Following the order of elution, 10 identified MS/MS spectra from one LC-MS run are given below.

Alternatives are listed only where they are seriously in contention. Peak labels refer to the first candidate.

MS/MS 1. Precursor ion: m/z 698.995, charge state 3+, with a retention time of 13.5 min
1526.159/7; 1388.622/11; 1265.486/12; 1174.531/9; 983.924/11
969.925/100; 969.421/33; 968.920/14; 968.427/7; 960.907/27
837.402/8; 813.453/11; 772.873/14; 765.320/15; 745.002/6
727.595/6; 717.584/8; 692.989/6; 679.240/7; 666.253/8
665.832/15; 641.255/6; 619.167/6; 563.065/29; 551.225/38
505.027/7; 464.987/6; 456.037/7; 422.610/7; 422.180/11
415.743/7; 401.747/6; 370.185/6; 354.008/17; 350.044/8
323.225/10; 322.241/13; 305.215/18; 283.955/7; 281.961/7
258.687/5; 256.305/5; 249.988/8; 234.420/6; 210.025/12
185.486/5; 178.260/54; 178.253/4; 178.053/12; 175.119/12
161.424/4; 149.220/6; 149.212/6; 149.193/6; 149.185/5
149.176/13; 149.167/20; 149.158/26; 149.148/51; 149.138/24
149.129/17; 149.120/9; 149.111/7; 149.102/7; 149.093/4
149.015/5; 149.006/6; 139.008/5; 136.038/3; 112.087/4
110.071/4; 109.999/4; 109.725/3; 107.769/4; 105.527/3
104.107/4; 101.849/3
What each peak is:
mz,ion
175.12,y1 +R
422.18,y3 +C[Carbamidomethyl]S
551.23,y4 +E
666.25,y5 +D
765.32,y6 +V
1265.49,y10
415.74,b6^2
665.83,b10^2
772.87,b12^2 +VD
837.40,b13^2 +E
813.45,b6-NH3
692.99,p-H2O^3
112.09,immonium R-NH3
305.22,intact tag
Candidate: [TMTpro]-SRGPGAPC[Carbamidomethyl]QDVDEC[Carbamidomethyl]SR, probability 0.90
Neutral mass: 2093.963 Da

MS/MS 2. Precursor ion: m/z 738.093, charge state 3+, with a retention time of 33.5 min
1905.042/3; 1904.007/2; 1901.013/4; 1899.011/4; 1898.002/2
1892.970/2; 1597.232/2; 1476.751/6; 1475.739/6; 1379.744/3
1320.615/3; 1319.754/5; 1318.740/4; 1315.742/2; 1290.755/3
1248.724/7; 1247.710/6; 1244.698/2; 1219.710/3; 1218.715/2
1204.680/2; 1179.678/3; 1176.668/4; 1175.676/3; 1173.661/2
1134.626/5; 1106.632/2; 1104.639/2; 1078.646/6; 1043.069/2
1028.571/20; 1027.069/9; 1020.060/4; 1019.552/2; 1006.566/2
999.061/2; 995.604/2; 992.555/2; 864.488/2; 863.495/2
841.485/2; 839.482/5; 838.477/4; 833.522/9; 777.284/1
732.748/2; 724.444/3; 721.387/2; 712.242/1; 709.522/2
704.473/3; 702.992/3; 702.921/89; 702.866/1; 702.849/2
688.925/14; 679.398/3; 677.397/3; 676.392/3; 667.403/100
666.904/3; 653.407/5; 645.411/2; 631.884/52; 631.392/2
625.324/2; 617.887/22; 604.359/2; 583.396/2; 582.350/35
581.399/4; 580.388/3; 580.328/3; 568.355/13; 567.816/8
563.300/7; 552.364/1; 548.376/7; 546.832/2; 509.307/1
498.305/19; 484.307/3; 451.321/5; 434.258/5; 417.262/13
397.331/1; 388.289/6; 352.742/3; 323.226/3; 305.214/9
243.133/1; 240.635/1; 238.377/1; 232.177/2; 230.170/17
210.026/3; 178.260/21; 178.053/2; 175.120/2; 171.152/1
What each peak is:
mz,ion
451.32,y1 +K[TMTpro]
548.38,y2 +P
704.47,y3 +R
352.74,y3^2
833.52,y4 +E
417.26,y4^2
1134.63,y6 +WD
567.82,y6^2
625.32,y7^2 +D
1475.74,y9 +PE
1078.65,b4
1379.74,b6 +WD
1247.71,b5-NH3
709.52,a1
1106.63,p^2
305.21,intact tag
1248.72,b5-NH3+i
1476.75,y9+i
Candidate: [TMTpro]-K[TMTpro]PEDWDERPK[TMTpro], probability 0.90
Neutral mass: 2211.257 Da

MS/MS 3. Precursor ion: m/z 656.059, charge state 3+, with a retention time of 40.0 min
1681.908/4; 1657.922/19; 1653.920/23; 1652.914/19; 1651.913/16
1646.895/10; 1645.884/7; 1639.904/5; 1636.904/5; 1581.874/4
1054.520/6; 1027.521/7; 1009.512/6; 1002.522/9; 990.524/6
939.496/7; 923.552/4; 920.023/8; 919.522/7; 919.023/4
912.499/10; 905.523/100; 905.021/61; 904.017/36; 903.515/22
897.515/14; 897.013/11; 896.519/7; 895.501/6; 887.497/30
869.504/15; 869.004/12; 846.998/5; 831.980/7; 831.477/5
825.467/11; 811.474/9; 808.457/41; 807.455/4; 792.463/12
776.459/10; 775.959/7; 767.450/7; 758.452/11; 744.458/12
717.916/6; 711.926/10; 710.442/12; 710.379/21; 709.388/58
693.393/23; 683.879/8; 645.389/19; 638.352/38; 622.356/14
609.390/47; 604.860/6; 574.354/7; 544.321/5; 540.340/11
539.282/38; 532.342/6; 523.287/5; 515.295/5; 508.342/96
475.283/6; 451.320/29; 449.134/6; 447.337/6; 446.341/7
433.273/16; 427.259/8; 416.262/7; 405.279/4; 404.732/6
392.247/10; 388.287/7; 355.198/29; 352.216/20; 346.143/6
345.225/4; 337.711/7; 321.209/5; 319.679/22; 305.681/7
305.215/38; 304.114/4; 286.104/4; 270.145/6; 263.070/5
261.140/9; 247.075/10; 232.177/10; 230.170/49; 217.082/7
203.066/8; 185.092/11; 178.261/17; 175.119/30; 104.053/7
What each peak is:
mz,ion
175.12,y1 +R
345.23,y3 +AV
416.26,y4 +A
544.32,y5 +Q
758.45,y7 +TL
887.50,y8 +E
1002.52,y9 +D
717.92,y10^2 +K[TMTpro]
767.45,y11^2 +V
433.27,b1 +[TMTpro]-Q
532.34,b2 +V
540.34,b4^2 +K[TMTpro]D
604.86,b5^2 +E
711.93,b7^2 +TL
775.96,b8^2 +Q
811.47,b9^2 +A
847.00,b10^2 +A
896.52,b11^2 +V
405.28,a1
305.22,intact tag
776.46,b8^2+i
897.01,b11^2+i
897.52,b11^2+2i
Candidate: [TMTpro]-QVK[TMTpro]DETLQAAVR, probability 0.90
Neutral mass: 1965.155 Da
Looks chimeric with: [TMTpro]-SM[Oxidation]VAVMDSDTTGK[TMTpro] (3+), giving y1 451.32, y2 508.34, b2 539.28, y3 609.39, b3 638.35, b4 709.39, y4 710.44, b5 808.46, y5 825.47, y6 912.50, b6 939.50, y7 1027.52, b7 1054.52

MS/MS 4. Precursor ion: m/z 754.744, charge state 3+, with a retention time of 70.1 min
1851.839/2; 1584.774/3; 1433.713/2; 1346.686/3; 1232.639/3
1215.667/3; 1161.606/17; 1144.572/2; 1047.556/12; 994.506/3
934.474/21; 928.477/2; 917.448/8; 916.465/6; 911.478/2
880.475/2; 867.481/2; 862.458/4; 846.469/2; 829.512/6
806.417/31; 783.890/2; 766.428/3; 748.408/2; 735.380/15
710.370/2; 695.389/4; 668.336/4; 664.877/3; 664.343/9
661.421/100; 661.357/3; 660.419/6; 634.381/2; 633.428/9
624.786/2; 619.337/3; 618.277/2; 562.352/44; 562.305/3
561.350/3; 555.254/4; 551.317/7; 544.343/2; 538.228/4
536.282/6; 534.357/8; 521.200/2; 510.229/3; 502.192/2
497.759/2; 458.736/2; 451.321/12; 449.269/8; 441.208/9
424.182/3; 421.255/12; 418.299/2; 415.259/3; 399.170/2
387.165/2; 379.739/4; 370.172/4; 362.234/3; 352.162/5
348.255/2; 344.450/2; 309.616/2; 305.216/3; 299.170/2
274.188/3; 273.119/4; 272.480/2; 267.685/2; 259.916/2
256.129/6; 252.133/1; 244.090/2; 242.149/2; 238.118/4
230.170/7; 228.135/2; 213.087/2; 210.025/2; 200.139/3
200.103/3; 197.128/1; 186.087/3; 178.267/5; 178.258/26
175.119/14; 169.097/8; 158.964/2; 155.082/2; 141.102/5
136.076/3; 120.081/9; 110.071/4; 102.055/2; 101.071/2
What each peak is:
mz,ion
175.12,y1 +R
274.19,y2 +V
421.26,y3 +F
536.28,y4 +D
664.34,y5 +Q
735.38,y6 +A
806.42,y7 +A
934.47,y8 +Q
1047.56,y9 +L
1161.61,y10 +N
1232.64,y11 +A
1346.69,y12 +N
1433.71,y13 +S
362.23,b1 +[TMTpro]-G
449.27,b2 +S
562.35,b3 +L
661.42,b4 +V
829.51,b6 +PA
1215.67,b10
916.47,y8-H2O
917.45,y8-NH3
458.74,y8-H2O^2
1144.57,y10-NH3
1584.77,y15-NH3
544.34,b3-H2O
534.36,a3
633.43,a4
141.10,PA-CO internal
169.10,PA internal
186.09,NA internal
197.13,VP internal
200.10,QA internal
200.14,NL-CO internal
228.14,NL internal
238.12,PAS-H2O internal
242.15,LQ internal
256.13,PAS internal
273.12,ASN internal
299.17,ANL internal
370.17,PASN internal
387.17,SNAN internal
441.21,PASNA internal
555.25,PASNAN internal
101.07,immonium Q
120.08,immonium F
305.22,intact tag
Candidate: [TMTpro]-GSLVPASNANLQAAQDFVR, probability 0.99
Neutral mass: 2261.210 Da

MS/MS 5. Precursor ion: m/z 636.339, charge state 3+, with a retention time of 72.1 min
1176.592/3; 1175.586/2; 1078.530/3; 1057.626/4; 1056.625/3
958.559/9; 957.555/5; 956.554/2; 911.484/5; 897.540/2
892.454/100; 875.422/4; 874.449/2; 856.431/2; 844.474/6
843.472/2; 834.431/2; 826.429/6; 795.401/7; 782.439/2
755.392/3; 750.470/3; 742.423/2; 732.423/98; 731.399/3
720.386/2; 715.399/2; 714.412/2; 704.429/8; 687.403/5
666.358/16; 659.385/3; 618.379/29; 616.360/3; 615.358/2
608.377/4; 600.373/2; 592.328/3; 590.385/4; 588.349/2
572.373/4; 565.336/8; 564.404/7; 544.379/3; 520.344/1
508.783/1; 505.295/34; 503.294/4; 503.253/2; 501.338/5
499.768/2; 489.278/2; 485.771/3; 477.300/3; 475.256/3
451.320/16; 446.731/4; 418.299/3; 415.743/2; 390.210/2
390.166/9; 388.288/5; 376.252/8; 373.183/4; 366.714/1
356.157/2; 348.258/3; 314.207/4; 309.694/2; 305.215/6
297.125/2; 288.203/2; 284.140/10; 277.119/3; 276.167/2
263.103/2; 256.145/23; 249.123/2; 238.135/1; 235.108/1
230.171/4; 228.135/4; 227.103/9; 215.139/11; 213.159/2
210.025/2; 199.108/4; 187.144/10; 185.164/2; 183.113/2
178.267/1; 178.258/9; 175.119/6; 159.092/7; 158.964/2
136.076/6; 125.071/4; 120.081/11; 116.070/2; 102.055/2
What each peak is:
mz,ion
175.12,y1 +R
276.17,y2 +T
390.21,y3 +N
503.29,y4 +I
666.36,y5 +Y
795.40,y6 +E
892.45,y7 +P
446.73,y7^2
1078.53,y8 +W
1175.59,y9 +P
376.25,b1 +[TMTpro]-A
505.30,b2 +E
618.38,b3 +L
732.42,b4 +N
373.18,y3-NH3
874.45,y7-H2O
875.42,y7-NH3
600.37,b3-H2O
714.41,b4-H2O
715.40,b4-NH3
348.26,a1
477.30,a2
590.39,a3
704.43,a4
199.11,PE-CO internal
227.10,PE internal
228.14,LN internal
256.15,PW-CO internal
284.14,PW internal
390.17,PEY internal
503.25,PEYI internal
102.06,immonium E
136.08,immonium Y
159.09,immonium W
305.22,intact tag
Candidate: [TMTpro]-AELNPWPEYINTR, probability 0.99
Neutral mass: 1905.995 Da

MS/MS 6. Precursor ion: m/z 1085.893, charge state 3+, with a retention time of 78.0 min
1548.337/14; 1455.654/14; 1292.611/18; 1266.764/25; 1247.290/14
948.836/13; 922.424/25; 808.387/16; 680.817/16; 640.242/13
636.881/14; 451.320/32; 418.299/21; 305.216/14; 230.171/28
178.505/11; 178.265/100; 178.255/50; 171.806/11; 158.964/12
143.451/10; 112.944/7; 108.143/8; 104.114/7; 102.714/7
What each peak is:
mz,ion
451.32,y1 +K[TMTpro]
1266.76,y7
418.30,b1 +[TMTpro]-I
808.39,b4 +DC[Carbamidomethyl]D
922.42,b5 +N
1292.61,b8 +LEQ
305.22,intact tag
Candidate: [TMTpro]-IDC[Carbamidomethyl]DNLEQYFMQQGGGPDK[TMTpro]K[TMTpro], probability 0.90
Neutral mass: 3254.657 Da

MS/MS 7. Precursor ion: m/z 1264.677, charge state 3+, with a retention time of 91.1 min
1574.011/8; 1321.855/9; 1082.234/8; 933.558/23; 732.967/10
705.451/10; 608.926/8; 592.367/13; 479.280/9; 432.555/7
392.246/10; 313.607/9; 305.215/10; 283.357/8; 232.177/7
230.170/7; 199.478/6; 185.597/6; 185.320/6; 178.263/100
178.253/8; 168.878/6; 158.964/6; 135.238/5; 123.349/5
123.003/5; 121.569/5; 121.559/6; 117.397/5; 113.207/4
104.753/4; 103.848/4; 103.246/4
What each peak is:
mz,ion
392.25,b1 +[TMTpro]-S
479.28,b2 +S
592.37,b3 +I
705.45,b4 +L
933.56,b6 +LD
732.97,b8^2 +VK[TMTpro]
305.22,intact tag
Candidate: [TMTpro]-SSILLDVK[TMTpro]PWDDETDMTK[TMTpro]LEEC[Carbamidomethyl]VR, probability 0.90
Neutral mass: 3791.009 Da

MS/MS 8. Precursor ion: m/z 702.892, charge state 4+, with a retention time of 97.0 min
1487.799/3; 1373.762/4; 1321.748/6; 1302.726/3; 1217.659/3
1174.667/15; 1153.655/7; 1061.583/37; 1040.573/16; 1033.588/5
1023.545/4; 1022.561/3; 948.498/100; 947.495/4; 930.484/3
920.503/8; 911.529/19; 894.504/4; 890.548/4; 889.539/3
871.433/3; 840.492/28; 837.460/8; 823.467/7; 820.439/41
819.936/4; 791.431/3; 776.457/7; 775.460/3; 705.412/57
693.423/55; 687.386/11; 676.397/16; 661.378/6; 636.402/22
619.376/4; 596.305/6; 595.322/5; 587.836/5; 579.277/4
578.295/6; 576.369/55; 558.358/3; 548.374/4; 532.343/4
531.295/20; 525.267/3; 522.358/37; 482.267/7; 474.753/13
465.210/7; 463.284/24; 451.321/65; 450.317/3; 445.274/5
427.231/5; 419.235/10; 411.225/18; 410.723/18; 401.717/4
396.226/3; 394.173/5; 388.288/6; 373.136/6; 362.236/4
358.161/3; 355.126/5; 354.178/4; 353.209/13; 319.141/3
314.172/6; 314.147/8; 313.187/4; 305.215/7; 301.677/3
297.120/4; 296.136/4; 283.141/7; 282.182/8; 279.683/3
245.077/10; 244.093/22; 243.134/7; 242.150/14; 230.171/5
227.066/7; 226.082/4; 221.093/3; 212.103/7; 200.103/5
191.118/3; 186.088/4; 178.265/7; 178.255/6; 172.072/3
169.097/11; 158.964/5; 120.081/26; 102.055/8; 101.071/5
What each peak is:
mz,ion
451.32,y1 +K[TMTpro]
522.36,y2 +A
636.40,y3 +N
693.42,y4 +G
840.49,y5 +F
911.53,y6 +A
1040.57,y7 +E
1153.66,y8 +L
1321.75,y10 +PA
661.38,y10^2
362.24,b1 +[TMTpro]-G
463.28,b2 +T
576.37,b3 +L
705.41,b4 +E
820.44,b5 +D
948.50,b6 +Q
1061.58,b7 +I
1174.67,b8 +I
1302.73,b9 +Q
1373.76,b10 +A
1487.80,b11 +N
619.38,y3-NH3
676.40,y4-NH3
823.47,y5-NH3
894.50,y6-NH3
1022.56,y7-H2O
1023.55,y7-NH3
445.27,b2-H2O
558.36,b3-H2O
930.48,b6-H2O
548.37,a3
920.50,a6
1033.59,a7
169.10,PA internal
172.07,GN internal
186.09,AN internal
200.10,QA internal
212.10,NP internal
227.07,ED-H2O internal
242.15,QI internal
243.13,LE internal
244.09,DQ internal
245.08,ED internal
282.18,PAL internal
283.14,ANP internal
313.19,IQA internal
314.15,QAN internal
314.17,ALE internal
319.14,FGN internal
354.18,ANPA internal
355.13,EDQ-H2O internal
358.16,LED internal
373.14,EDQ internal
396.23,NPAL internal
411.23,PALE internal
427.23,IQAN internal
101.07,immonium Q
102.06,immonium E
120.08,immonium F
305.22,intact tag
Candidate: [TMTpro]-GTLEDQIIQANPALEAFGNAK[TMTpro], probability 0.99
Neutral mass: 2807.539 Da

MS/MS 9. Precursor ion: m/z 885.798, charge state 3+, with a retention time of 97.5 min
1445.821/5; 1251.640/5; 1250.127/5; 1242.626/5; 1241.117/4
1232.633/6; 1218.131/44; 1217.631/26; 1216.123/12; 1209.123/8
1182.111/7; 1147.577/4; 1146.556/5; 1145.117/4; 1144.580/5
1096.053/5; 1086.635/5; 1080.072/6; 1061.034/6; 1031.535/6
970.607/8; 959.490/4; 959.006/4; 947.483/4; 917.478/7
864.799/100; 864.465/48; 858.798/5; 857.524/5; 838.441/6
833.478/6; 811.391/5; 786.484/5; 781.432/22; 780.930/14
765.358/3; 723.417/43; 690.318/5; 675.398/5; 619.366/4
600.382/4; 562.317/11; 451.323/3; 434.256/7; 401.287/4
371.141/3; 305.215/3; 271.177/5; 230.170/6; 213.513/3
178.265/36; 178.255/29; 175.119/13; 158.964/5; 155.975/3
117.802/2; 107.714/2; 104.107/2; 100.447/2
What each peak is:
mz,ion
175.12,y1 +R
401.29,y3 +LL
600.38,y5 +QA
786.48,y7 +SV
857.52,y8 +A
970.61,y9 +L
1445.82,y13
723.42,y13^2
780.93,y14^2 +D
838.44,y15^2 +D
917.48,y17^2 +AS
434.26,b1 +[TMTpro]-E
562.32,b2 +Q
675.40,b3 +L
271.18,y2-NH3
1031.54,b7-CH4SO
1146.56,b8-CH4SO
1232.63,b20-NH3^2
864.47,p-CH4SO^3
305.22,intact tag
781.43,y14^2+i
864.80,p-CH4SO^3+i
Candidate: [TMTpro]-EQLM[Oxidation]ASDDFGRDLASVQALLR, probability 0.99
Neutral mass: 2654.372 Da

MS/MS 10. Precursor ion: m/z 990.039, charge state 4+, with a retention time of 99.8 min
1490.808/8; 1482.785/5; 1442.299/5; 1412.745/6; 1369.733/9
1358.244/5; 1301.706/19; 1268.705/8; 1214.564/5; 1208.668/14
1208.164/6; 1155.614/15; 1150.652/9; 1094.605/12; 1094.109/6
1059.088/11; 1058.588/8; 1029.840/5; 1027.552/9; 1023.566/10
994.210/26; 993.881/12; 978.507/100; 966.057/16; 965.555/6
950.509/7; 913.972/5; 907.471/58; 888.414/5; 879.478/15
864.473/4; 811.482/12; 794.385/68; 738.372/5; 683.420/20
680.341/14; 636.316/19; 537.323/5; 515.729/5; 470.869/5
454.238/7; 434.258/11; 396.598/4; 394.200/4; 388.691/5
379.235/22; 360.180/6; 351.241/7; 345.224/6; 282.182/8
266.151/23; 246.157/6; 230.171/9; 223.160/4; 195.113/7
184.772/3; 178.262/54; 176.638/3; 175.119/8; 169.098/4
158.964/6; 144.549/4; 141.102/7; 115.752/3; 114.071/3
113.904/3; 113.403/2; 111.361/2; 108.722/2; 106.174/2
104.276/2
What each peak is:
mz,ion
175.12,y1 +R
246.16,y2 +A
345.22,y3 +V
683.42,y6 +PLQ
811.48,y7 +Q
1027.55,y9 +SE
1155.61,y10 +Q
1268.71,y11 +L
1369.73,y12 +T
965.56,y14^2 +K[TMTpro]Q
1058.59,y16^2 +AD
1094.11,y17^2 +A
1150.65,y18^2 +L
1208.16,y19^2 +D
993.88,y24^3
434.26,b1 +[TMTpro]-E
636.32,b3 +SD
794.39,b5 +TG
907.47,b6 +L
978.51,b7 +A
879.48,a6
950.51,a7
141.10,AP-CO internal
169.10,AP internal
195.11,PP internal
266.15,APP internal
282.18,LAP internal
379.24,LAPP internal
680.34,PPALWD internal
994.21,y24^3+i
1059.09,y16^2+i
1094.61,y17^2+i
1208.67,y19^2+i
Candidate: [TMTpro]-ESDTGLAPPALWDLAADK[TMTpro]QTLQSEQPLQVAR, probability 0.99
Neutral mass: 3956.127 Da

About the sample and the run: The origin of the sample is Mus musculus. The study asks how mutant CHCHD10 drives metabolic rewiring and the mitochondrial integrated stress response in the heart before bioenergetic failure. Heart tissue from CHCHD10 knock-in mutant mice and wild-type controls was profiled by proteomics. Sample details: material: heart. Proteins were cut into peptides with trypsin. The spectra come from Orbitrap Fusion Lumos, and fragmentation was by HCD.